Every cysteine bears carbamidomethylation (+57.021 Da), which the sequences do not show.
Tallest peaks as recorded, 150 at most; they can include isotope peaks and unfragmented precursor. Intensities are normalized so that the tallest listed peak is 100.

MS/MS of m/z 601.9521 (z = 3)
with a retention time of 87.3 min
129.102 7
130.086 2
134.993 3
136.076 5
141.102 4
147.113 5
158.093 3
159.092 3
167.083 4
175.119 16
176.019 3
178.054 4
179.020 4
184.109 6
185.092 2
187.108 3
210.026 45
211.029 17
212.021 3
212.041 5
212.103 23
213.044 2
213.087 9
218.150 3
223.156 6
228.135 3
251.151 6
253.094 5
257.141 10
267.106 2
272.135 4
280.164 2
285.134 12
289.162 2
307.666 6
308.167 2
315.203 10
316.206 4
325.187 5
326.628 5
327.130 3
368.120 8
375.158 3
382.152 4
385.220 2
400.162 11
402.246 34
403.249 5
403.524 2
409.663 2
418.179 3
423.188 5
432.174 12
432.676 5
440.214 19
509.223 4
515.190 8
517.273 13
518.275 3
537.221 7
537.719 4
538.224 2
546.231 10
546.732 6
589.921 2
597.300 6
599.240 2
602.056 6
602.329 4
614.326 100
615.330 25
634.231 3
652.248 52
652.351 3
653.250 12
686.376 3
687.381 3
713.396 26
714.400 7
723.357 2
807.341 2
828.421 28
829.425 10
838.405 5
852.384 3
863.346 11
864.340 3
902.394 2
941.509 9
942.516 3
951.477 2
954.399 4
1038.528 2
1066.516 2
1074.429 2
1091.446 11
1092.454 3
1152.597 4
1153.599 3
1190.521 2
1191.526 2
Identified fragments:
y1-17	158.09
y1	175.12
internal-PN-28	184.11
internal-DP-28	185.09
internal-PN	212.10
internal-DP	213.09
internal-NL	228.14
internal-DH	253.09
a2	257.14
y2-17	272.14
b2	285.13
y2	289.16
y5^2+	307.67
y5^2+ iso1	308.17
internal-PNL	325.19
b5^2+	326.63
internal-DPN	327.13
internal-DHD	368.12
b6^2+	375.16
b3-18	382.15
y3-17	385.22
b3	400.16
y3	402.25
y3 iso1	403.25
b7^2+	432.17
b7^2+ iso1	432.68
internal-DPNL	440.21
a4	509.22
internal-FDHD	515.19
y4	517.27
y4 iso1	518.28
b4	537.22
b4 iso1	538.22
b9^2+	546.23
b9^2+ iso1	546.73
y5-17	597.30
y5	614.33
y5 iso1	615.33
b5-18	634.23
b5	652.25
b5 iso1	653.25
y6	713.40
y6 iso1	714.40
y7	828.42
y7 iso1	829.43
b7	863.35
y8	941.51
y8 iso1	942.52
y9-17	1038.53
b9-17	1074.43
b9	1091.45
b9 iso1	1092.45
y10	1152.60
y10 iso1	1153.60
b10	1190.52
b10 iso1	1191.53
Potential peptides:
#1 HFDHDPNLDVPDLNR: confident
Modifications: none; Elemental formula: C78H114N24O26; Backbone bonds with an ion: 13 of 14; Source protein: Uncharacterized protein (LtaPh_2409100, A0A640KI98)

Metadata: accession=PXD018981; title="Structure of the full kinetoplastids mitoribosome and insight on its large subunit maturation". The study's record names Leishmania tarentolae and Trypanosoma cruzi cruzi. The enzyme used for digestion was trypsin. Instrument: Q Exactive.